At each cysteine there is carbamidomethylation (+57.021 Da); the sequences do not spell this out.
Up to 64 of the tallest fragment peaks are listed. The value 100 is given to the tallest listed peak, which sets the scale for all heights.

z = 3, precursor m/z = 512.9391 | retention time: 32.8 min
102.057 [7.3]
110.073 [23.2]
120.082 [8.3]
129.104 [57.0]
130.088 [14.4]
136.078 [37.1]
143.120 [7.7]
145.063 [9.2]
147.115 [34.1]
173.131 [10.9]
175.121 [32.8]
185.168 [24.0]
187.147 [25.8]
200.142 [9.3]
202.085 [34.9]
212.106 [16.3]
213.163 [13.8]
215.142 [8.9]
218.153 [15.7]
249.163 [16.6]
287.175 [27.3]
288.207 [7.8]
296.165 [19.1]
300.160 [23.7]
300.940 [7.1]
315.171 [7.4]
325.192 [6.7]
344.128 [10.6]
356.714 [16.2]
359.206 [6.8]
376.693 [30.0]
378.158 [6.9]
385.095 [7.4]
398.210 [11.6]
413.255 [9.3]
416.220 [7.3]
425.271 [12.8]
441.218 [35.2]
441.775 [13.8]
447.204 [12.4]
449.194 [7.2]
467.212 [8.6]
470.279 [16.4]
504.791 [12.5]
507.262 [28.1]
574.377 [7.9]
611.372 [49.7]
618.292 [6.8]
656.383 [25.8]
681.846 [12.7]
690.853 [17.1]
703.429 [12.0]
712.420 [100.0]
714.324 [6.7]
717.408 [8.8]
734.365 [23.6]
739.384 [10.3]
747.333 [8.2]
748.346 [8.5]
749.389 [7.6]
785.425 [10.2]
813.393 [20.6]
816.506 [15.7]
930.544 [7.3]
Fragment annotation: immonium E = 102.057 | immonium Y = 136.078 | y1 = 175.121 | y5^2+ = 376.693 | y6^2+ = 441.218 | precursor-NH3^3+ = 507.262 | b6 = 656.383 | b11^2+ = 681.846 | y11^2+ = 690.853 | y5-H2O = 734.365 | b7 = 785.425
Peptide: RGLITDEERYER (highly likely)
PTMs: none | Molecular formula: C64H105N21O23 | Precursor mass error: +17.1 ppm | Intensity explained: 23% | Bonds covered: 4 of 11 | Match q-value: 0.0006 | Precursor neutral mass: 1535.795 Da | Order taken from the database: G2-D6, E8-E11
Looks chimeric with: SGGLTVSHLR (2+, m/z 513.80): b2 = 145.063 | b3 = 202.085 | y2 = 288.207 | b4 = 315.171 | b5 = 416.220 | y3 = 425.271 | y5 = 611.372 | y6 = 712.420 | b8 = 739.384

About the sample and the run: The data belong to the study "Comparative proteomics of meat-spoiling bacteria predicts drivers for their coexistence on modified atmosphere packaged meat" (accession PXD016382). The sample: material: bacterial cells; medium: meat simulation medium; time: exponential growth phase. Digestion enzyme: trypsin. Setup: Q Exactive HF-X, HCD.